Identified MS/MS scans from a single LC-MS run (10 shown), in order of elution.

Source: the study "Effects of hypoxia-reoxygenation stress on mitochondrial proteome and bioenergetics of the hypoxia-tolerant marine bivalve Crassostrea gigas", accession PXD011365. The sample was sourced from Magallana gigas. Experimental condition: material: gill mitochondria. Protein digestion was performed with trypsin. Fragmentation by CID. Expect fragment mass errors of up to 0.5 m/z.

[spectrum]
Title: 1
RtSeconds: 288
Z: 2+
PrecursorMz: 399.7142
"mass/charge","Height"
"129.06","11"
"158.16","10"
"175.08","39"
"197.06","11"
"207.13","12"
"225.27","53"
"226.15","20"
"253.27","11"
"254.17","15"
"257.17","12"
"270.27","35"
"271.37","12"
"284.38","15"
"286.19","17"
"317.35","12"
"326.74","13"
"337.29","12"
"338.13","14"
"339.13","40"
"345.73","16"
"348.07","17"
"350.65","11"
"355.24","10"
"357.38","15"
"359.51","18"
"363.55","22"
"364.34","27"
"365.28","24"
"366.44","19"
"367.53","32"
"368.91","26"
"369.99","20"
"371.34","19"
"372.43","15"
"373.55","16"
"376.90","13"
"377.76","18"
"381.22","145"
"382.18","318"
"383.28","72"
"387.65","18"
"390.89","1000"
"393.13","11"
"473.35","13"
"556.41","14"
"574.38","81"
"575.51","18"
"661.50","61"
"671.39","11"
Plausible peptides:
1) HSTGVAAR (confidence 99%)
Monoisotopic mass: 797.4144 Da | Precursor error: -0.7 ppm | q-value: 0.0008
Fragment assignments:
y1: 175.08
b2: 225.27
b4: 383.28
parent-H2O++: 390.89
y6: 574.38
y6 iso1: 575.51
y7: 661.50

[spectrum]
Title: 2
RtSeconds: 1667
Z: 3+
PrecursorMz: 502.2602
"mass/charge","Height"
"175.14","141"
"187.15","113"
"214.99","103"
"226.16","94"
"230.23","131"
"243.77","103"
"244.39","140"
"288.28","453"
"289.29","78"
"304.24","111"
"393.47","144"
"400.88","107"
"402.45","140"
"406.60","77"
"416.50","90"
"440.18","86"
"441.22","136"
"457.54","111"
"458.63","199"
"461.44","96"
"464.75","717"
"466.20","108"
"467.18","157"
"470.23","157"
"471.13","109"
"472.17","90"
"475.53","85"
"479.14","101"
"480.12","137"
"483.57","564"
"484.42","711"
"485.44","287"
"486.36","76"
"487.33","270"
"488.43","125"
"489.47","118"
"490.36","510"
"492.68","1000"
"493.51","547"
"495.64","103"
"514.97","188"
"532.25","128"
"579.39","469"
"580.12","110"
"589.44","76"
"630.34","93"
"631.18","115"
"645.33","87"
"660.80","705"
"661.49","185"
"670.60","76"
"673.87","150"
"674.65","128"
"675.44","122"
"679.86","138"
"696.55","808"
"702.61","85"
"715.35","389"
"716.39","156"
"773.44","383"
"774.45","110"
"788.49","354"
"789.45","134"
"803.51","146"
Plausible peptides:
1) SASSAQIAEAQSQVK (confidence 90%)
Monoisotopic mass: 1503.7529 Da | Precursor error: +3.9 ppm | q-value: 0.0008
Fragment assignments:
b10++: 458.63
y4: 461.44
y9++: 487.33
b6: 532.25
y5: 589.44
y12++ or b13++: 630.34
b7: 645.33
y13++: 673.87
b14++: 679.86

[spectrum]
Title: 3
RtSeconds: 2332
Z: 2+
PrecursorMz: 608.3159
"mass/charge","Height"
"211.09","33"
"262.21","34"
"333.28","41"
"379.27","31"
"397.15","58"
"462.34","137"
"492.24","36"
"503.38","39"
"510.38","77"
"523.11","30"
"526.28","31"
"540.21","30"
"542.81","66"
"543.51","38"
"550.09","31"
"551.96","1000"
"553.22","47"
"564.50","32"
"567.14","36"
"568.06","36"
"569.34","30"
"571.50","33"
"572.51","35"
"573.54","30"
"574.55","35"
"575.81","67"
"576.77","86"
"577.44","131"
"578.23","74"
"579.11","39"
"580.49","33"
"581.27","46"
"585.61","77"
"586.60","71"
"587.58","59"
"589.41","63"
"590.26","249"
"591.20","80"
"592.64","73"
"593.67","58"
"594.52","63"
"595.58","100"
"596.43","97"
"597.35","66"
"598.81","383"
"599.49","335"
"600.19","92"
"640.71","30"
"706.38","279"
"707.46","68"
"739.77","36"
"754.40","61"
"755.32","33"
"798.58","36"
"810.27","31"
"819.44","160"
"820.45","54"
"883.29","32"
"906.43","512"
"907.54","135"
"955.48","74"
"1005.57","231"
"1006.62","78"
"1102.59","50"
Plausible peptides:
1) IPVSLEDEASR (confidence 99%)
Monoisotopic mass: 1214.6143 Da | Precursor error: +2.4 ppm | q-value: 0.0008
Fragment assignments:
y2: 262.21
y3: 333.28
b4-H2O: 379.27
y4: 462.34
y9++: 503.38
b5: 510.38
y10++: 551.96
y5: 577.44
parent-H2O++: 598.81
parent-NH3++: 600.19
y6: 706.38
y6 iso1: 707.46
b7: 754.40
b7 iso1: 755.32
y7: 819.44
y7 iso1: 820.45
y8: 906.43
y8 iso1: 907.54
y9: 1005.57
y9 iso1: 1006.62
y10: 1102.59

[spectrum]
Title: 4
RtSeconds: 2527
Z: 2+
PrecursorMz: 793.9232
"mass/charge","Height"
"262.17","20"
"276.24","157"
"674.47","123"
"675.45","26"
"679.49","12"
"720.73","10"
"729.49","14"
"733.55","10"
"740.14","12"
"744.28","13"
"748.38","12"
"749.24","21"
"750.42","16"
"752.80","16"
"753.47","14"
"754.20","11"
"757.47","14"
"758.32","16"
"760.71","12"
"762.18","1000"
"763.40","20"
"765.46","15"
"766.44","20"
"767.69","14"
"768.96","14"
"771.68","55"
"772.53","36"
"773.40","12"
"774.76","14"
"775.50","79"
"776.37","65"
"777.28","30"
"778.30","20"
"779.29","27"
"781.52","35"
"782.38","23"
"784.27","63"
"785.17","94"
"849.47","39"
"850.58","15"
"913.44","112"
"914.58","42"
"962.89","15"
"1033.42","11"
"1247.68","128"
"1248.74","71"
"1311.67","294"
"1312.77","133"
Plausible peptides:
1) GGILGRPM[+15.9949]DVAIDTR (confidence 90%)
Monoisotopic mass: 1585.8246 Da | Precursor error: +4.5 ppm | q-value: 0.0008
Fragment assignments:
y2: 276.24
y6: 674.47
y6 iso1: 675.45
b8-NH3: 781.52
b8-NH3 iso1: 782.38
parent-H2O++: 785.17
b9: 913.44
b9 iso1: 914.58
b13: 1311.67
b13 iso1: 1312.77

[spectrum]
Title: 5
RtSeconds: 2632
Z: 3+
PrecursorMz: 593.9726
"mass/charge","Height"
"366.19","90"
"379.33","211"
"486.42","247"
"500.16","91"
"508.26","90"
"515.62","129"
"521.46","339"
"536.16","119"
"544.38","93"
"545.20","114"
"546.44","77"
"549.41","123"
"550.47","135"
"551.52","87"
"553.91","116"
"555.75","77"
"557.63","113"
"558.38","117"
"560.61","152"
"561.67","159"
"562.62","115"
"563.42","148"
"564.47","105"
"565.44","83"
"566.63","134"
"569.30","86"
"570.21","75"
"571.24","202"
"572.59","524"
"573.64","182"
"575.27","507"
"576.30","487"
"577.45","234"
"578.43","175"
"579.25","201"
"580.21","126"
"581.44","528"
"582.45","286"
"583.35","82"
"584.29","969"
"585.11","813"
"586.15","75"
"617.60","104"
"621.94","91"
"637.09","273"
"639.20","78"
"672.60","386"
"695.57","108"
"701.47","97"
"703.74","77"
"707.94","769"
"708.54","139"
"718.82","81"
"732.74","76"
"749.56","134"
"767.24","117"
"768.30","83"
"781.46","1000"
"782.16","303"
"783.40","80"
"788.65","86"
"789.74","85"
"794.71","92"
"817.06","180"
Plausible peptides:
1) FAM[+15.9949]AAELSSEKIPVDR (confidence 99%)
Monoisotopic mass: 1778.8873 Da | Precursor error: +4.9 ppm | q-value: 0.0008 | Species: Magallana gigas
Fragment assignments:
b3: 366.19
y4: 486.42
b5: 508.26
y14+++: 521.46
y10++: 572.59
y11++ or b6: 637.09
y12++: 672.60
y13++: 707.94
y14++: 781.46
y15++: 817.06

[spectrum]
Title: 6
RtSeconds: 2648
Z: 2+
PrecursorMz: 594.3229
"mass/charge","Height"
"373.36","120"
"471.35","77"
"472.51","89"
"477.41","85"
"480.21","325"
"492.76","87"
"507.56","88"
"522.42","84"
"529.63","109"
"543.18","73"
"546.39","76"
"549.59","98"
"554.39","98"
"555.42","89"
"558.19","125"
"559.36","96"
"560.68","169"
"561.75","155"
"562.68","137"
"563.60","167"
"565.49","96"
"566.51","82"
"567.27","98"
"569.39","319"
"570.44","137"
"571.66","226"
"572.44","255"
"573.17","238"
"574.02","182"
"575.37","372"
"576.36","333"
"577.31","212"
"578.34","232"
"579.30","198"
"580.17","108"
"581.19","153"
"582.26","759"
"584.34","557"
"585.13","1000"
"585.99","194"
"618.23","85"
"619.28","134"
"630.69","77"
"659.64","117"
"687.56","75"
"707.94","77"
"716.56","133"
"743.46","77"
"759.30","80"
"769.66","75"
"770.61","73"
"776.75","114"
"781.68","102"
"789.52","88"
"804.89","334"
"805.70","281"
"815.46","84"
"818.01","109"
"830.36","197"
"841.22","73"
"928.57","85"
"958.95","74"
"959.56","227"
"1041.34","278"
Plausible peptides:
1) DIENM[+15.9949]PVLIK (confidence 99%)
Monoisotopic mass: 1186.6268 Da | Precursor error: +3.8 ppm | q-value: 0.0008
Fragment assignments:
y3: 373.36
y8-H2O++: 471.35
y8++: 480.21
y5: 569.39
y5 iso1: 570.44
parent-H2O++: 585.13
b5: 619.28
y6: 716.56
b7: 815.46
y7: 830.36
b8: 928.57
y8: 959.56
b9: 1041.34

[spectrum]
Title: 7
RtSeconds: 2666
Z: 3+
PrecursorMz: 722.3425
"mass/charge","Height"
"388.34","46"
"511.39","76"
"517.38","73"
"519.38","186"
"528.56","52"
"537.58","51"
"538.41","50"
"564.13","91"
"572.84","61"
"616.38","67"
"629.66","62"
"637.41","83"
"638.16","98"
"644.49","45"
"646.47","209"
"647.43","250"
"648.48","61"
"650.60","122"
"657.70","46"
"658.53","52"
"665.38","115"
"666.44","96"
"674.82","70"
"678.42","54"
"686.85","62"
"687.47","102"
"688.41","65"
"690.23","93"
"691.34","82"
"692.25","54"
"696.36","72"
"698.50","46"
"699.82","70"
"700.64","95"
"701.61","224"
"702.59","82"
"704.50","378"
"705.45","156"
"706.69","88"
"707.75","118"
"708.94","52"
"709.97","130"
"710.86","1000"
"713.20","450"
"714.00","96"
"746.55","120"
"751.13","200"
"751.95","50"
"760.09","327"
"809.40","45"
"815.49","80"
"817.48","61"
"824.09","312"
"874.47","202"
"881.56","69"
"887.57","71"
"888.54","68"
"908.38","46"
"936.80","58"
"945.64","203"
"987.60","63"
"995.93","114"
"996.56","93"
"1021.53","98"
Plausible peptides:
1) QHSDYNSQLAFGAVQDQTR (confidence 99%)
Monoisotopic mass: 2163.9934 Da | Precursor error: +5.7 ppm | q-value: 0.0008
Fragment assignments:
y9++: 511.39
y4: 519.38
b10++: 572.84
b11-H2O++: 637.41
b11++: 646.47
y5: 647.43
y5 iso1: 648.48
b13-H2O++: 701.61
y6: 746.55
b14-H2O++: 751.13
b14++: 760.09
y7: 817.48
b15++: 824.09
y8: 874.47
b16++: 881.56
b17++: 945.64
b18++: 995.93
y9: 1021.53

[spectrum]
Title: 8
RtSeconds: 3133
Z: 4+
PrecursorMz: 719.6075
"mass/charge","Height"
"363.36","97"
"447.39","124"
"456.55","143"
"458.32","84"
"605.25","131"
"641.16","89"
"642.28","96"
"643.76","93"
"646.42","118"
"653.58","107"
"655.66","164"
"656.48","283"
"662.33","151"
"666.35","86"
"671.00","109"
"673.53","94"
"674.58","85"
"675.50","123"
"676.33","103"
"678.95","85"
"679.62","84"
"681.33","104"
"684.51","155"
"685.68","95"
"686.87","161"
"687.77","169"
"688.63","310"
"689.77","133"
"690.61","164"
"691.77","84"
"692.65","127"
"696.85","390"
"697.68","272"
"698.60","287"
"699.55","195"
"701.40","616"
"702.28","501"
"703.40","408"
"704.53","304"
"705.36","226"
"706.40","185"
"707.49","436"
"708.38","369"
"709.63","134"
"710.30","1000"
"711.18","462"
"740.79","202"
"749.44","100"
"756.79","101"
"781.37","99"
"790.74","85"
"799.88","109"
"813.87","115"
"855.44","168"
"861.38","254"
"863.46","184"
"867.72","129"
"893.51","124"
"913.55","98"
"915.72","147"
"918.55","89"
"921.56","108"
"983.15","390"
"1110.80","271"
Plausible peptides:
1) YIEEGSNQITAISKGDEEPASPEAARL (confidence 90%)
Monoisotopic mass: 2874.3883 Da | Precursor error: +4.4 ppm | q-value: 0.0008
Fragment assignments:
y6: 656.48
y9-H2O or a8: 893.51
b17++: 918.55
y18++ or b8: 921.56
b18++: 983.15
b21++: 1110.80

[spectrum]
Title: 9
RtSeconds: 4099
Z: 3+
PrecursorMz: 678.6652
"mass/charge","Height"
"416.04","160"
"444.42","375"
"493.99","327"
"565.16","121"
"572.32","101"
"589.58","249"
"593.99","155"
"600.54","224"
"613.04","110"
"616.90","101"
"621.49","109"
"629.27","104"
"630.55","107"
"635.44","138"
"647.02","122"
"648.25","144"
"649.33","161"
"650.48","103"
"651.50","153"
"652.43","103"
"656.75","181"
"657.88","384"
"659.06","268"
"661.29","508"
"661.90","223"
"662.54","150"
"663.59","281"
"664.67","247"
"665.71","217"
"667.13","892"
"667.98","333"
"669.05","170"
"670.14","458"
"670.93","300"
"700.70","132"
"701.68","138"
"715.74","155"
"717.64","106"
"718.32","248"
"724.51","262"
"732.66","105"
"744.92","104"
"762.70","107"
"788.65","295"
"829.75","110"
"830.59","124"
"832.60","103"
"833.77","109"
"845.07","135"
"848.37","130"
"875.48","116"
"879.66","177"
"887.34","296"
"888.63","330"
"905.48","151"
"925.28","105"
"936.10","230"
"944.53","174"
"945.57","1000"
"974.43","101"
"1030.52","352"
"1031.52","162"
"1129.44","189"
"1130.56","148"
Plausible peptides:
1) APVFDELEEVGM[+15.9949]TPEGGLK (confidence 90%)
Monoisotopic mass: 2032.9663 Da | Precursor error: +3.7 ppm | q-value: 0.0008
Fragment assignments:
b10++: 565.16
b11++: 593.99
b12++: 667.13
y8: 848.37
y9: 905.48
b18++: 944.53
b9: 1030.52
b9 iso1: 1031.52
b10: 1129.44
b10 iso1: 1130.56

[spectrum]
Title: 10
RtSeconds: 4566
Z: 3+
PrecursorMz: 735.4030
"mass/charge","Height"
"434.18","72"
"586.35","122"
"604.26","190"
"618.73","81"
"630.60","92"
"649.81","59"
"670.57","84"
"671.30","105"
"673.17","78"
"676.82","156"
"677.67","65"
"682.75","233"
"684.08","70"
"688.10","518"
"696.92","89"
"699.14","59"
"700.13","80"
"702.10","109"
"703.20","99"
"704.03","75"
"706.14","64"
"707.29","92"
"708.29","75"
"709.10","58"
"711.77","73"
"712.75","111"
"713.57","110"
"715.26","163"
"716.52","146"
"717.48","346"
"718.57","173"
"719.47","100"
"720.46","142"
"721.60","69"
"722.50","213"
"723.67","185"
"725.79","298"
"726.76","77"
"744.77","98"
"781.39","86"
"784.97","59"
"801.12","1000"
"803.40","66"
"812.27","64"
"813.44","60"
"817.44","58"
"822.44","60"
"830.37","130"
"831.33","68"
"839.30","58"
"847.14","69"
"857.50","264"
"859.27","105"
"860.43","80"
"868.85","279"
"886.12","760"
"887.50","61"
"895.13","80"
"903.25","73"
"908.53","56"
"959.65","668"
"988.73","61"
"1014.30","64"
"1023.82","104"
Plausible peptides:
1) ASQFGIILDDISLTHLTFGR (confidence 90%)
Monoisotopic mass: 2203.1637 Da | Precursor error: +10.6 ppm | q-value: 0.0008
Fragment assignments:
b4: 434.18
b6-H2O: 586.35
b6: 604.26
y11++ or b12++: 630.60
y12++: 688.10
b7: 717.48
b7 iso1: 718.57
y13++: 744.77
y14++: 801.12
b8: 830.37
y15++: 857.50
y16++: 886.12
y17++: 959.65
y18++: 1023.82